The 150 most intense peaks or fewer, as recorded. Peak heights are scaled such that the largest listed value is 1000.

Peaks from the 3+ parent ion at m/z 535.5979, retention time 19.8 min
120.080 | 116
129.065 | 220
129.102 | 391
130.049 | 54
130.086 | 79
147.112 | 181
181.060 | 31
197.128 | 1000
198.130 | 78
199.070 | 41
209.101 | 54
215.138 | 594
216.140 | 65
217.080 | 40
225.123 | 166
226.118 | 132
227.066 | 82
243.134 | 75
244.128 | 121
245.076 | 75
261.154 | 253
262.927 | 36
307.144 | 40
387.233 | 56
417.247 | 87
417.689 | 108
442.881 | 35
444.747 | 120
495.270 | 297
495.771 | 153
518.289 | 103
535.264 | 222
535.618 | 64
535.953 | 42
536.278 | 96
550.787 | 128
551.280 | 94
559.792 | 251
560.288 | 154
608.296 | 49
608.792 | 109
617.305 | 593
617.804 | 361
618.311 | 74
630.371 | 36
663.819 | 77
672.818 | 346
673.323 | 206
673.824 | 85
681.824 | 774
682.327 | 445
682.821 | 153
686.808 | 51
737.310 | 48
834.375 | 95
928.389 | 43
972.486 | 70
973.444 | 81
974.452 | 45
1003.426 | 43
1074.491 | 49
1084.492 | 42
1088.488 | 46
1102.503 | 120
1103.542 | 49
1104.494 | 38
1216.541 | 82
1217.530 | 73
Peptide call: EIEDETDRVTGVNK
Certainty: firm, 99%
Chemical formula: C65H109N19O28; Calculated monoisotopic mass: 1603.7689 Da; Precursor mass error: +1.8 ppm; Explained intensity: 64%; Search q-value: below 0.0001; Protein: Dynamin-1-like protein drp-1 (drp-1, Q8WQC9); Residues: 112-125; Protein's organism: Caenorhabditis elegans; Measured neutral mass: 1603.772 Da; Residues whose order the peaks leave open: E1-I2, R8-V9, G11-V12
Peak annotations: 147.112 is y1, 261.154 is y2, 417.247 is y4, 518.289 is y5, 387.233 is y7^2, 444.747 is y8^2, 495.270 is y9^2, 559.792 is y10^2, 617.305 is y11^2, 681.824 is y12^2, 243.134 is b2, 672.818 is b12^2, 129.102 is y1-H2O, 130.086 is y1-NH3, 244.128 is y2-NH3, 550.787 is y10-H2O^2, 551.280 is y10-NH3^2, 608.296 is y11-H2O^2, 608.792 is y11-NH3^2, 225.123 is b2-H2O, 215.138 is a2, 199.070 is TD-H2O internal, 217.080 is TD internal, 227.066 is ED-H2O internal, 245.076 is ED internal, 216.140 is a2+i, 495.771 is y9^2+i, 617.804 is y11^2+i, 618.311 is y11^2+2i, 673.323 is b12^2+i, 673.824 is b12^2+2i, 682.327 is y12^2+i

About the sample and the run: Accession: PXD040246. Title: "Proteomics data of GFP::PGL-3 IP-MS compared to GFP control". Biological source: Caenorhabditis elegans. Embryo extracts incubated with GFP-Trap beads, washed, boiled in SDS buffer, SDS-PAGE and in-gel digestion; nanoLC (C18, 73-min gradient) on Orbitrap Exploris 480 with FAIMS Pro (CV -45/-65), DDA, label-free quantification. Experimental condition: material: embryos; treatment: heat stress (26 °C); extract: GFP-Trap immunoprecipitation. For digestion, trypsin was used. Peptides were fragmented with HCD and the spectra were recorded on Orbitrap Exploris 480.